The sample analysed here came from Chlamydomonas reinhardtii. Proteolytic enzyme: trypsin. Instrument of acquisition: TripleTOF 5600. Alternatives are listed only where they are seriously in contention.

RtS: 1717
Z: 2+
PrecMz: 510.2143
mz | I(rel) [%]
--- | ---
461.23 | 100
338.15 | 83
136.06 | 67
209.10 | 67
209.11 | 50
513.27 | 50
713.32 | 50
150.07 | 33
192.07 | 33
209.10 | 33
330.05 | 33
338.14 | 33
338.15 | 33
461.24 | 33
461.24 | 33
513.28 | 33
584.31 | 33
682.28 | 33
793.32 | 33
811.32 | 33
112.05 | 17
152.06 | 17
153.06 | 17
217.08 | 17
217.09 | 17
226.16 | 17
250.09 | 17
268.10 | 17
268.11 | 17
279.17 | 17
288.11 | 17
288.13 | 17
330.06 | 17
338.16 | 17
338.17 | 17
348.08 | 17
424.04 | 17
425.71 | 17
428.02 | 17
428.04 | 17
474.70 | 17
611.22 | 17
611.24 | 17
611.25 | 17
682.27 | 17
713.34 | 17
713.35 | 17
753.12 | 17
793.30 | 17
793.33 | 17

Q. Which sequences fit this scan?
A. AHEAPKAS(ph)E
Assignment confidence: 0.99

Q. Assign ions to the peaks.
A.
ion	m/z
b2	209.10
y2-H3PO4	217.08
y3-H3PO4	288.11
b3	338.15
y8-H3PO4²⁺	425.71
precursor-H3PO4²⁺	461.23
y8²⁺	474.70
y5-H3PO4	513.27
y6-H3PO4	584.31
y5	611.25
y6	682.28
y7-H3PO4	713.34
y7-H2O	793.32
y7	811.32

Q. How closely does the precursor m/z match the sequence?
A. The calculated m/z equals 510.2133; accordingly, the error equals +1.9 ppm.

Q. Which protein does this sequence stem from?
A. SET domain-containing protein (CHLRE_09g393728v5, A0A2K3DEE8), residues 702 to 710.

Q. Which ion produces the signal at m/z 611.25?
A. Peak m/z 611.25 -> y5: the last 5 residues (PKASE), charge 1+.

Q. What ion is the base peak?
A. m/z 461.23 is identified as precursor-H3PO4²⁺, representing the whole peptide after loss of phosphoric acid.